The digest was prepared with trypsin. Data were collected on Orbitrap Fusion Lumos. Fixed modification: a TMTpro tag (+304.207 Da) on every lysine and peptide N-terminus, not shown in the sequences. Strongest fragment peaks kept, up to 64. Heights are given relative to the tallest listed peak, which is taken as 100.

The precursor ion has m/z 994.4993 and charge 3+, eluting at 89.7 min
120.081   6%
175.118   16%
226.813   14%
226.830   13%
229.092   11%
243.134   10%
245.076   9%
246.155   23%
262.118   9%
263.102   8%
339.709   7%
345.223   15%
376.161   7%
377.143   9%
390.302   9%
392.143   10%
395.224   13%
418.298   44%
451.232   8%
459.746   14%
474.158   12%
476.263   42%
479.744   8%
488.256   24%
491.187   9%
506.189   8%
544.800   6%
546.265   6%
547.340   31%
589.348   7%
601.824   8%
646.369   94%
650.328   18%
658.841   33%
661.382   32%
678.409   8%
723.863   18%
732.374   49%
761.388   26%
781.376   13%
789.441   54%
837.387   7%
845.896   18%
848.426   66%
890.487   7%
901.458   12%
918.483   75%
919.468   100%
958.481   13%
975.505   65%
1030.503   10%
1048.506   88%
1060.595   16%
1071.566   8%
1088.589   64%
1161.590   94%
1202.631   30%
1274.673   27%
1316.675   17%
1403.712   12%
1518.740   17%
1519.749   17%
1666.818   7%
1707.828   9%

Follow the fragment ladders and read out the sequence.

From precursor m/z 994.4993 and charge 3+, the neutral mass comes to 2980.476 Da.

Start at 19.018 (water plus a proton) and follow the y series from the C-terminus:
y1 175.118: +156.100 = R
y2 246.155: +71.037 = A
y3 345.223: +99.068 = V
y4 476.263: +131.040 = M
y5 589.348: +113.085 = L/I
y6 646.369: +57.021 = G
y8 848.426: +202.057 = possibly D + S (order not shown)
y9 919.468: +71.042 = A
y10 1048.506: +129.038 = E
y11 1161.590: +113.084 = L/I
y12 1274.673: +113.083 = L/I
y13 1403.712: +129.039 = E
y14 1518.740: +115.028 = D
Last y ion to whole peptide (MH+): 1462.74 = residues left unassigned

Take a proton (1.007) as the start and read the b series from the N-terminus:
b1 418.298: +417.291 = L/I with the terminal +304.21
b2 547.340: +129.042 = E
b3 661.382: +114.042 = N
b4 789.441: +128.059 = Q
b5 918.483: +129.042 = E
b6 975.505: +57.022 = G
b7 1088.589: +113.084 = L/I
b8 1202.631: +114.042 = N
b9 1316.675: +114.044 = N

b 1316.675 plus y 1518.740 differs from the neutral mass plus two protons by 147.08 = F

Partial sequence: LENQEGLNNFDELLEA[gap 202.057]GLMVAR. L stands for leucine or isoleucine, which have the same mass.

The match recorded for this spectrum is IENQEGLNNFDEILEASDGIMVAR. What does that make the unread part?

202.057 Da is SD, whose residues add up to 202.059.
Whole peptide: calculated 2980.477 Da, measured 2980.476.

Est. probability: 99%
Ions assigned: y(1)+ at 175.118; y(2)+ at 246.155; y(3)+ at 345.223; y(4)+ at 476.263; y(5)+ at 589.348; y(6)+ at 646.369; y(8)+ at 848.426; y(9)+ at 919.468; y(10)+ at 1048.506; y(11)+ at 1161.590; y(12)+ at 1274.673; y(13)+ at 1403.712; y(14)+ at 1518.740; b(1)+ at 418.298; b(2)+ at 547.340; b(3)+ at 661.382; b(4)+ at 789.441; b(5)+ at 918.483; b(6)+ at 975.505; b(7)+ at 1088.589; b(8)+ at 1202.631; b(9)+ at 1316.675; y(9)-H2O++ at 451.232; y(10)-H2O+ at 1030.503; b(5)-NH3+ at 901.458; b(6)-NH3+ at 958.481; b(7)-NH3+ at 1071.566; a(1)+ at 390.302; a(5)+ at 890.487; a(7)+ at 1060.595; int(NN) at 229.092; int(EI) at 243.134; int(DE) at 245.076; int(NF) at 262.118; int(FD) at 263.102; int(NNF) at 376.161; int(NFD) at 377.143; int(FDE) at 392.143; int(NNFD) at 491.187; int(NFDE) at 506.189; imm F at 120.081; y(14)+ isotope at 1519.749